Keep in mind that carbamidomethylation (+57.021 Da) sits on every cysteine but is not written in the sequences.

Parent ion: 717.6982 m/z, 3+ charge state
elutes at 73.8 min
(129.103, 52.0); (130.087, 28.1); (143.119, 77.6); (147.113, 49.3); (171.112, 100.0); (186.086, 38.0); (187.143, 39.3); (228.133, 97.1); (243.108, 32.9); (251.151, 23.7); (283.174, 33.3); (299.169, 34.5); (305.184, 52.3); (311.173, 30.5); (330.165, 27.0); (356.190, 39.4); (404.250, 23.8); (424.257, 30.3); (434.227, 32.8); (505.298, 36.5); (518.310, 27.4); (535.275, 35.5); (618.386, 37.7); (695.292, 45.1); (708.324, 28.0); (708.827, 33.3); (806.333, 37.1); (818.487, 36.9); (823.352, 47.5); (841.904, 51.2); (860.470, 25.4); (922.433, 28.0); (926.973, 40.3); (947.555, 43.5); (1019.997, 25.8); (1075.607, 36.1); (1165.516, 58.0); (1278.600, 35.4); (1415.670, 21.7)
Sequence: LGQGIGPIHLNEVQCTGTEK
Match confidence: confident
Also possible: none in contention
Molecular formula: C91H151N27O31S; Monoisotopic mass: 2150.0790 Da; Precursor error: -2.9 ppm; Share of listed intensity explained: 68%; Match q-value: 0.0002; Source protein: Lysyl oxidase homolog 2 (Loxl2, B5DF27); Precursor neutral mass: 2150.073 Da; Residues whose order the peaks leave open: L1-G2, G6-I8, N11-E12, G17-E19
Ion assignments: b2 = 171.112; internal LN = 228.133; a2 = 143.119; y10 = 1165.516; y1-H2O = 129.103; y15²⁺ = 841.904; y1 = 147.113; y7 = 823.352; y6 = 695.292; y17²⁺ = 926.973; b4 = 356.190; internal GQ = 186.086; y7-NH3 = 806.333; y5 = 535.275; y11 = 1278.600; b3 = 299.169; y12²⁺ 13C = 708.827; internal GQG = 243.108; y4 = 434.227; y1-NH3 = 130.087; y8 = 922.433; y12²⁺ = 708.324; internal IH = 251.151; y12 = 1415.670

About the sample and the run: The sample was sourced from Rattus norvegicus. The sample: material: neonatal cardiomyocyte and sympathetic neuron co-culture cells; treatment: co-culture with sympathetic stellate neurons. Proteins were proteolysed with trypsin. Mass spectrometer used: Q Exactive.